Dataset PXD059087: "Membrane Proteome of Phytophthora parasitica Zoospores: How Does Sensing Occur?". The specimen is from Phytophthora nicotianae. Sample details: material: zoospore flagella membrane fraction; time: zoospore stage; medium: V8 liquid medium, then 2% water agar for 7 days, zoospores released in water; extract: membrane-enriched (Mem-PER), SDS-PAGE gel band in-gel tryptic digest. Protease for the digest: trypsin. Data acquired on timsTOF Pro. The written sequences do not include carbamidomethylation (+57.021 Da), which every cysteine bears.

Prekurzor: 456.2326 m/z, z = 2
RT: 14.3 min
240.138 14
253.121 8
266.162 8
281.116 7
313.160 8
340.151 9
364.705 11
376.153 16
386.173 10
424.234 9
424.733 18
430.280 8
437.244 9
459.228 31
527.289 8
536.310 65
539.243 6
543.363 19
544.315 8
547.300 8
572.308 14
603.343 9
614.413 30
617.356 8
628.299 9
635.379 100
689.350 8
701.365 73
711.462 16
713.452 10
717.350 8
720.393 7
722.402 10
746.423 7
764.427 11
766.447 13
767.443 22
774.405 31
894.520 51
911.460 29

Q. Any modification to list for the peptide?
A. Yes. Modification(s): oxidation on M1.

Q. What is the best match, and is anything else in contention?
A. M(ox)EVFIEK (fairly confident, 90%)

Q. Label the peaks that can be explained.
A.
635.379: y5
536.310: y4
911.460: prec
376.153: b3
572.308: b5-CH4SO
764.427: y6
424.234: prec-CH4SO^2+
617.356: y5-H2O
746.423: y6-H2O

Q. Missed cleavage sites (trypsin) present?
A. Zero missed sites.

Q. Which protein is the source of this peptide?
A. Uncharacterized protein (L914_14636, W2KLU7), residues 163 to 169; it is shared, with other genes numbering 2.

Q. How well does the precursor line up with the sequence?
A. Computed m/z 456.2308, giving +4.0 ppm error.